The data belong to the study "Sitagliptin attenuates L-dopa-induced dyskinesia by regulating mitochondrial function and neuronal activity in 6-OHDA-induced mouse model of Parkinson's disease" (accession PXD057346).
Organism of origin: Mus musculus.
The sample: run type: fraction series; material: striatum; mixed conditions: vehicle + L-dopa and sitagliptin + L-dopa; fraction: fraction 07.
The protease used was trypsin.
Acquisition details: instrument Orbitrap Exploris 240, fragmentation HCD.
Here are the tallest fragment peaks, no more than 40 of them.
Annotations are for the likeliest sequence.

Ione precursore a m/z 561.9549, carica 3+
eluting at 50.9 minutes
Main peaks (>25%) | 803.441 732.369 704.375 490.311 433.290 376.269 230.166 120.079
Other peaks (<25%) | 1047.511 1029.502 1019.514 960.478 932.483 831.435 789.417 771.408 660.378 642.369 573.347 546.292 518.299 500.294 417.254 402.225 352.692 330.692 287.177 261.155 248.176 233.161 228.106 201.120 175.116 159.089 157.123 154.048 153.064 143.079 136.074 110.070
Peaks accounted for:
m/z 376.269: y1
m/z 433.290: y2
m/z 490.311: y3
m/z 261.155: b2
m/z 417.254: b3
m/z 546.292: b4
m/z 732.369: b5
m/z 831.435: b6
m/z 960.478: b7
m/z 1047.511: b8
m/z 573.347: y4-CH4SO
m/z 660.378: y5-CH4SO
m/z 789.417: y6-CH4SO
m/z 1029.502: b8-H2O
m/z 233.161: a2
m/z 518.299: a4
m/z 704.375: a5
m/z 803.441: a6
m/z 932.483: a7
m/z 1019.514: a8
m/z 120.079: imm F
m/z 159.089: imm W
m/z 230.166: tag ion
Sequence: FLREWVESM[+15.9949]GGK[+229.1629]
Assignment confidence: 0.99
Modifications: oxidation on M9 and a TMT 6/10/11-plex tag on K12
Chemical formula: C73[13C]4H119N18[15N]O21S
Monoisotopic mass: 1682.8653 Da
Explained intensity: 73%
Protein match: Hsc70-interacting protein (St13, Q99L47)
Residues: 30-41
Organism: Mus musculus
Neutral mass: 1682.843 Da
Residues the ladder does not order: F1-L2